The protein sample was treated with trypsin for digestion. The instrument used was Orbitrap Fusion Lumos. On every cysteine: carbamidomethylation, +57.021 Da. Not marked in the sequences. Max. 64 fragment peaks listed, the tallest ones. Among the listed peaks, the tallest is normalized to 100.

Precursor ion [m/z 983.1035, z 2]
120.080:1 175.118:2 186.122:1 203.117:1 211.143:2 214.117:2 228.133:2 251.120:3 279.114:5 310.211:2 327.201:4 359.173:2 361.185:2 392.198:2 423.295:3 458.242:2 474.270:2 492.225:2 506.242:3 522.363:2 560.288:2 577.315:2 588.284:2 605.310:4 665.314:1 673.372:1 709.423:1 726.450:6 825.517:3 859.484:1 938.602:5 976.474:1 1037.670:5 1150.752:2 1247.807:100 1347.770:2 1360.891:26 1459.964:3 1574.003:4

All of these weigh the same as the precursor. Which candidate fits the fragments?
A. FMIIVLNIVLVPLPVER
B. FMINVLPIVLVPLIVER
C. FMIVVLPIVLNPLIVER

Select B (FMINVLPIVLVPLIVER). Number of matched b and y ions: 4 for A, 14 for B and 5 for C.

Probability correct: 99%
Marked peaks:
- Imm-F, 120.08
- y1, 175.12
- int. NV-CO, 186.12
- int. LP, 211.14
- int. NV, 214.12
- int. IN, 228.13
- a2, 251.12
- b2, 279.11
- int. VLP, 310.21
- int. INV, 327.20
- int. MIN, 359.17
- b3, 392.20
- int. VLPI, 423.30
- int. MINV, 458.24
- b4, 506.24
- int. PIVLV, 522.36
- a5, 577.32
- b5-NH3, 588.28
- b5, 605.31
- y6-NH3, 709.42
- y6, 726.45
- y7, 825.52
- y8, 938.60
- y9, 1037.67
- y10, 1150.75
- y11, 1247.81
- y12, 1360.89
- y13, 1459.96
- y14, 1574.00